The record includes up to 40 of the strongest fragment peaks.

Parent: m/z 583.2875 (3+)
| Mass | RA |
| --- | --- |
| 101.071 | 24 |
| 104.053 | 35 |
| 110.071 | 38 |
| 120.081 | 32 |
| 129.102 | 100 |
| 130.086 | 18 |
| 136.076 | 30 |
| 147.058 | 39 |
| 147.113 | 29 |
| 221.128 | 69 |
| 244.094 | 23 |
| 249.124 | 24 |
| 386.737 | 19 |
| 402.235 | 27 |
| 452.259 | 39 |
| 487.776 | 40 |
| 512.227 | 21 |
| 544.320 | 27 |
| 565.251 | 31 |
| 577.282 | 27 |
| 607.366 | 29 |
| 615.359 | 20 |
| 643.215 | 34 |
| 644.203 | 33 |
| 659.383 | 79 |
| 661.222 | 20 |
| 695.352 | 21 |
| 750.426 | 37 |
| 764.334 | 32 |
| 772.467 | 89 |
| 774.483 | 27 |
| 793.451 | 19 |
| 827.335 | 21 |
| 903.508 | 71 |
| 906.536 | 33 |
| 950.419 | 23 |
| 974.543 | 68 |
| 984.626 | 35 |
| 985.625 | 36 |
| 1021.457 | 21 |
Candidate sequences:
1. QDC(pam)NELAMLTRPGTK [fair]
Measured neutral mass: 1746.841 Da
Assignments: 101.071 is a1; 104.053 is immonium M; 129.102 is y1-H2O; 130.086 is y1-NH3; 147.113 is y1; 244.094 is b2; 386.737 is y7 2+; 402.235 is y4; 452.259 is y8 2+; 487.776 is y9 2+; 544.320 is y10 2+; 577.282 is precursor-H2O 3+; 643.215 is b5-H2O; 644.203 is b5-NH3; 659.383 is y6; 661.222 is b5; 772.467 is y7; 827.335 is b7-H2O; 903.508 is y8; 974.543 is y9

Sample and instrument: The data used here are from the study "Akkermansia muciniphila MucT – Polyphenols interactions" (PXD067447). Sampled organism(s): Akkermansia muciniphila ATCC BAA-835. Recorded for this sample: strain: MucT (ATCC BAA-835); material: cells; medium: basal medium; treatment: vehicle control; time: 21 h. Digestion: trypsin. Spectra were acquired by HCD fragmentation; the instrument was Orbitrap Exploris 480.